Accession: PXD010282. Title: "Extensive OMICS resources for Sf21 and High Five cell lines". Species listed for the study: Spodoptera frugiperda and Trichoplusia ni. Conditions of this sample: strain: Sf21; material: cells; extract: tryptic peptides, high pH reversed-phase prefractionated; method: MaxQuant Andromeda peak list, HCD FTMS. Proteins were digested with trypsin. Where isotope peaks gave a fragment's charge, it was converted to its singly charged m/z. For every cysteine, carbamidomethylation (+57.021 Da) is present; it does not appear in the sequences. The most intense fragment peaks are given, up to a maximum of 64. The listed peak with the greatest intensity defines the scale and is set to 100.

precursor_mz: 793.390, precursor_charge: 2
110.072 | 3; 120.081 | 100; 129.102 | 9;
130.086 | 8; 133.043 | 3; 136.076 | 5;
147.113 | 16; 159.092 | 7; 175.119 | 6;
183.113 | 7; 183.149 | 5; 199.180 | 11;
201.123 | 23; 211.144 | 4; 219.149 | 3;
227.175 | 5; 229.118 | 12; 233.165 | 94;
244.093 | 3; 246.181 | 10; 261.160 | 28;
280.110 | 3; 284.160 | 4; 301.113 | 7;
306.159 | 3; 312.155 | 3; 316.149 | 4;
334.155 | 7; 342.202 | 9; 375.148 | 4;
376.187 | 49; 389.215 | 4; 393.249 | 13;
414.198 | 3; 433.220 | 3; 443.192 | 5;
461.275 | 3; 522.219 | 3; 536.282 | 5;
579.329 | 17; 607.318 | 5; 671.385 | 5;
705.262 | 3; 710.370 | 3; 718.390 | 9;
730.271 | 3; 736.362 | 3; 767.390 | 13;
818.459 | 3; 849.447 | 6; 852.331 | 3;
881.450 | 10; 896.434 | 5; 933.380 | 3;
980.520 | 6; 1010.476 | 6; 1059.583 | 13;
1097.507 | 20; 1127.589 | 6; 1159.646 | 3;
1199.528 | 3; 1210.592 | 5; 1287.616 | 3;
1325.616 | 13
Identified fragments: {"120.081": "imm(F)", "233.165": "a2+", "376.187": "b3+", "261.160": "b2+", "201.123": "int. IS", "1097.507": "y9+", "579.329": "y4+", "147.113": "y1+", "393.249": "y3+", "1325.616": "y11+", "767.390": "y6+", "229.118": "int. ID", "246.181": "y2+", "129.102": "y1-H2O+", "342.202": "int. IDI", "130.086": "y1-NH3+", "334.155": "int. WF", "159.092": "imm(W)", "301.113": "int. NEG", "183.113": "int. IS-H2O", "1010.476": "y8+", "896.434": "y7+", "1210.592": "y10+", "316.149": "int. DIS", "375.148": "int. GMW", "522.219": "int. GMWF", "306.159": "int. WF-CO", "710.370": "y5+", "244.093": "int. NE", "433.220": "int. WFV"}
Proposed sequence: FIDISNEGMWFVK
Posterior probability: 99%
Mods: none
Elemental formula: C75H108N16O20S
Theoretical neutral mass: 1584.7647 Da
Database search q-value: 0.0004
Stretches of unproven order: F1-I2